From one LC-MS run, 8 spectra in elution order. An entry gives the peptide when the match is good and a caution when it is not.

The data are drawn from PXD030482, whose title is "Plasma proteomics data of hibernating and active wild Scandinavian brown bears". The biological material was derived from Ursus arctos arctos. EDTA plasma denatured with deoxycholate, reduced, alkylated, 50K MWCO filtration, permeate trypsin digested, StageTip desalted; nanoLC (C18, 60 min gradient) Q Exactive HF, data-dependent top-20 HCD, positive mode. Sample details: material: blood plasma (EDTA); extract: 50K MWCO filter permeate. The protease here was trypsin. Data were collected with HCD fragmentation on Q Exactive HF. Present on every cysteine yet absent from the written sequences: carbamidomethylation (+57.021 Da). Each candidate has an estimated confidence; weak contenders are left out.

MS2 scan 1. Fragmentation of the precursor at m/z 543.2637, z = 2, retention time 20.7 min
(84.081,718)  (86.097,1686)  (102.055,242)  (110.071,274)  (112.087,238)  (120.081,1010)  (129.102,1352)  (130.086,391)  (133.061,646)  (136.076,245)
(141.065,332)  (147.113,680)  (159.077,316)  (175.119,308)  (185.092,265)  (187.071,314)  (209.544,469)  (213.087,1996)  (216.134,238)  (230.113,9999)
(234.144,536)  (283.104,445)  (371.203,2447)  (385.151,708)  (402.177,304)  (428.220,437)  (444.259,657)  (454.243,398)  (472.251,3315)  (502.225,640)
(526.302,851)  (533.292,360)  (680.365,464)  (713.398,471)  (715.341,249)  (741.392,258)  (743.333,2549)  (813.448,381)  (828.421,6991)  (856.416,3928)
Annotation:
ion	m/z
y1	133.061
y2	230.113
b4	502.225
b7	743.333
b8	856.416
y2-NH3	213.087
a7	715.341
a8	828.421
internal PS	185.092
imm(L/I)	86.097
imm(E)	102.055
imm(R-NH3)	112.087
Match: DTERPSGIPN, probability 0.75 or none of these, probability 0.25

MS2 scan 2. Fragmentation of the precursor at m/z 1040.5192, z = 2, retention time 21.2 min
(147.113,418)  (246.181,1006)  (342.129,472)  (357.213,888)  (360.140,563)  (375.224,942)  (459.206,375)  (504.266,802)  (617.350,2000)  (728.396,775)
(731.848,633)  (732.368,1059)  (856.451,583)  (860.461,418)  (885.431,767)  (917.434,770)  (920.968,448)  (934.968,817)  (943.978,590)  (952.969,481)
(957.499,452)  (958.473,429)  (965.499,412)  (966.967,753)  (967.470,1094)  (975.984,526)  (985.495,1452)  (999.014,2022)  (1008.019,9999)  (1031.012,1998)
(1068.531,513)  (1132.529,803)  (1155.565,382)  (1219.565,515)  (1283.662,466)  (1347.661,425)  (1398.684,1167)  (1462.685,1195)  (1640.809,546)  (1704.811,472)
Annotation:
ion	m/z
y1	147.113
y2	246.181
y3	375.224
y4	504.266
y5	617.350
b3	360.140
b4	459.206
b6	728.396
b7	856.451
b8	985.495
b9	1132.529
b10	1219.565
b11	1347.661
b12	1462.685
b12²⁺	731.848
b14	1704.811
b15²⁺	917.434
b16²⁺	966.967
y3-H2O	357.213
b3-H2O	342.129
b9-CH4SO	1068.531
b10-CH4SO	1155.565
b11-CH4SO	1283.662
b12-CH4SO	1398.684
b14-CH4SO	1640.809
a8	957.499
prec-CH4SO²⁺	1008.019
prec-H2O²⁺	1031.012
b16²⁺ M+1	967.470
Match: ETEVLRQEM(ox)SKDLEEVK at M+1, probability 0.99
PTMs: oxidation on M9
Theoretical neutral mass: 2078.0202 Da

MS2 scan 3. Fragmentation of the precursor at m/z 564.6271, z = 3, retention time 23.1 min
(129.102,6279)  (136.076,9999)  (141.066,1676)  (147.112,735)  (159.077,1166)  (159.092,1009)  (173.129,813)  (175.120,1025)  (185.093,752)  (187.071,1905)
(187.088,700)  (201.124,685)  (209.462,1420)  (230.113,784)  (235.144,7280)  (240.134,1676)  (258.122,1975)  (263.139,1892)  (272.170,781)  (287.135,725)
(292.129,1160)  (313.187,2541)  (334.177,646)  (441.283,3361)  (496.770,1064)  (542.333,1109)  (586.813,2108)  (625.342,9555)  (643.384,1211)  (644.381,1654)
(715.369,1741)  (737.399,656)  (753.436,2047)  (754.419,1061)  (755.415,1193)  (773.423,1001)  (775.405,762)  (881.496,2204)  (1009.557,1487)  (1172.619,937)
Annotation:
ion	m/z
y1	175.120
y2	272.170
y6	625.342
y7	753.436
y8	881.496
y9	1009.557
y10	1172.619
y10²⁺	586.813
y12²⁺	715.369
b2	263.139
b3	334.177
y9-NH3²⁺	496.770
a2	235.144
internal AW	258.122
internal YQ	292.129
imm(Y)	136.076
imm(W)	159.092
Match: YVAWYQQKPGQAPR, probability 0.99
PTMs: none
Theoretical neutral mass: 1690.8580 Da

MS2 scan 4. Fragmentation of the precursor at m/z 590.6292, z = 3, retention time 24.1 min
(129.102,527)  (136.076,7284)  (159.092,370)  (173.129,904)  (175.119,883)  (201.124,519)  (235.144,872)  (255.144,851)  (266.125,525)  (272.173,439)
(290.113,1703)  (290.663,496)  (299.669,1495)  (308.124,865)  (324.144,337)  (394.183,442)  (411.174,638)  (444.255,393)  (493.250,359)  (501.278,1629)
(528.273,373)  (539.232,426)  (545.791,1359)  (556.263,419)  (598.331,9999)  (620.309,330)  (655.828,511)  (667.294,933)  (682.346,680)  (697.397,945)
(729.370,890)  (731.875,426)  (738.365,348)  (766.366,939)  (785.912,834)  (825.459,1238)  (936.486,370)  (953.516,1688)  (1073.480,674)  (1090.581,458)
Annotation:
ion	m/z
y1	175.119
y2	272.173
y4	444.255
y5	501.278
y6	598.331
y6²⁺	299.669
y7	697.397
y8	825.459
y9	953.516
y10	1090.581
y10²⁺	545.791
y12²⁺	682.346
y13²⁺	731.875
b3	308.124
b9	1073.480
y2-NH3	255.144
y6-H2O²⁺	290.663
y9-NH3	936.486
b3-H2O	290.113
internal HQ	266.125
internal WH	324.144
internal HQQ	394.183
internal HQQV	493.250
internal SWHQ	539.232
imm(Y)	136.076
imm(W)	159.092
Match: GSYVSWHQQVPGTAPR, probability 0.75 or none of these, probability 0.25

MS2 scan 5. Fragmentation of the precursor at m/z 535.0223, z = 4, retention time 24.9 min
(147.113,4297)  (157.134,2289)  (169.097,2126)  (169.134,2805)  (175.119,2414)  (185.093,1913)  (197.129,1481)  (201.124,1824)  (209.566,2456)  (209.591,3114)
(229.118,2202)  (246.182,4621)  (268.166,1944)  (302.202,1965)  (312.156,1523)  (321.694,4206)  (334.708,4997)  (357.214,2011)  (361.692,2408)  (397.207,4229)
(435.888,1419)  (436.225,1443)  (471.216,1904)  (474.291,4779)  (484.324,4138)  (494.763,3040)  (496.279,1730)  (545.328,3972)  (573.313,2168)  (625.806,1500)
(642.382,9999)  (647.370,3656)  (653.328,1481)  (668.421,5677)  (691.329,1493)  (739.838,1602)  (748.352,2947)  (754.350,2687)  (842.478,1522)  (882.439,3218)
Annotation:
ion	m/z
y1	147.113
y2	246.182
y4	474.291
y5	545.328
y6	642.382
y6²⁺	321.694
b4	471.216
b6	754.350
b7	882.439
b11²⁺	625.806
b12²⁺	691.329
b13²⁺	748.352
y3-H2O	357.214
b13-NH3²⁺	739.838
internal PA	169.097
internal PV-CO	169.134
internal PV	197.129
internal VE-CO	201.124
internal VE	229.118
internal PAV	268.166
internal PVN(deam)	312.156
internal PAVE	397.207
internal PAVEV	496.279
Match: CPGRPWKPVN(deam)GMNPAVEVK, probability 0.95
PTMs: deamidation on N10
Theoretical neutral mass: 2136.0609 Da

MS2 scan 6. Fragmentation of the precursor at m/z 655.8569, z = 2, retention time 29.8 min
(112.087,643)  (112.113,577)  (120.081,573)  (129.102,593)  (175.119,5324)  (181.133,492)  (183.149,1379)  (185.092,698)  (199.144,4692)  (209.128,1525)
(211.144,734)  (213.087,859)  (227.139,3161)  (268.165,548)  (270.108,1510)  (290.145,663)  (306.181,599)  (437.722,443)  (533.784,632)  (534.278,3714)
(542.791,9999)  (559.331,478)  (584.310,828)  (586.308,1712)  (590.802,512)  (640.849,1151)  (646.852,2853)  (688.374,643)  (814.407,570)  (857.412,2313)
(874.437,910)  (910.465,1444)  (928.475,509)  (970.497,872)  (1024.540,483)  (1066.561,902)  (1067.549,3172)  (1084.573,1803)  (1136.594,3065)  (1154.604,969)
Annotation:
ion	m/z
y1	175.119
y2	290.145
y4	559.331
y5	688.374
y7	874.437
y7²⁺	437.722
y9	1084.573
y9²⁺	542.791
y10²⁺	586.308
b2	227.139
b10	1136.594
y7-NH3	857.412
y8-NH3	970.497
y9-H2O	1066.561
y9-NH3	1067.549
y9-H2O²⁺	533.784
y9-NH3²⁺	534.278
b2-H2O	209.128
b3-H2O	306.181
a1	112.113
a2	199.144
prec-H2O²⁺	646.852
internal PL-CO	183.149
internal SP	185.092
internal PL	211.144
internal PLG	268.165
imm(R-NH3)	112.087
Match: (+26)-LSPLGEELRDR, probability 0.90
PTMs: an acetaldehyde adduct on the N-terminus
Theoretical neutral mass: 1309.6990 Da

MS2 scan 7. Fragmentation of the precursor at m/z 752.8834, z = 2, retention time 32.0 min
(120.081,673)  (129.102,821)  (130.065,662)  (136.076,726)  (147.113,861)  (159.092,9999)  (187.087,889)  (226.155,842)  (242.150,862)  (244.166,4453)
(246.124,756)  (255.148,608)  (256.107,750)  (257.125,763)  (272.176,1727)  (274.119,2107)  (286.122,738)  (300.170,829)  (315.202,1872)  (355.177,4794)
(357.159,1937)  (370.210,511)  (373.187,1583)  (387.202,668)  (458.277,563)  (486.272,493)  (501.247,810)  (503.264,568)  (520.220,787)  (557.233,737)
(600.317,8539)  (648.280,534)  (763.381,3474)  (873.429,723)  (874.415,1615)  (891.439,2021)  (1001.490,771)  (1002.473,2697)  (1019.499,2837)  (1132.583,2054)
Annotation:
ion	m/z
y1	147.113
y2	244.166
y3	315.202
y5	503.264
y6	600.317
y7	763.381
y8	891.439
y9	1019.499
y10	1132.583
b3	373.187
b4	486.272
y1-H2O	129.102
y2-H2O	226.155
y8-NH3	874.415
y9-NH3	1002.473
b3-H2O	355.177
a4	458.277
internal LQ	242.150
internal SW-CO	246.124
internal SW-H2O	256.107
internal QQ	257.125
internal WL-CO	272.176
internal SW	274.119
internal PGM	286.122
internal WL	300.170
internal PGMA	357.159
internal LQQ	370.210
internal SWL	387.202
imm(Y)	136.076
imm(W)	159.092
Match: VSWLQQYPGMAPK, probability 0.75 or none of these, probability 0.25

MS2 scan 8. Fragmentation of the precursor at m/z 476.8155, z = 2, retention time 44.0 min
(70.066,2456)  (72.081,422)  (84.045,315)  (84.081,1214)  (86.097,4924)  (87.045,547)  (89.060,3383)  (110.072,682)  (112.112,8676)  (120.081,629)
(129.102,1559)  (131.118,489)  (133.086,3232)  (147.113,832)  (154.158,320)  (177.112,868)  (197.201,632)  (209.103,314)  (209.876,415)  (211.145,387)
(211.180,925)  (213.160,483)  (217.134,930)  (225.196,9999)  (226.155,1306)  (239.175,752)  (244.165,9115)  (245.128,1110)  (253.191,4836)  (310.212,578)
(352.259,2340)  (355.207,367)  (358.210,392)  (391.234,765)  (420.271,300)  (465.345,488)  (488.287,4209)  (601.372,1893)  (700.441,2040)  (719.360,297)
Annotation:
ion	m/z
y1	147.113
y2	244.165
y3	391.234
y4	488.287
y5	601.372
y6	700.441
b2	253.191
b3	352.259
b4	465.345
y1-H2O	129.102
y2-H2O	226.155
a1	112.112
a2	225.196
internal LP	211.145
internal LV	213.160
internal PF-CO	217.134
internal PF	245.128
internal VLP	310.212
internal LPF	358.210
imm(P)	70.066
imm(V)	72.081
imm(K-NH3)	84.081
imm(L/I)	86.097
imm(F)	120.081
Match: (+26)-LLVLPFPK, probability 0.85 or none of these, probability 0.15
PTMs: an acetaldehyde adduct on the N-terminus
Theoretical neutral mass: 951.6157 Da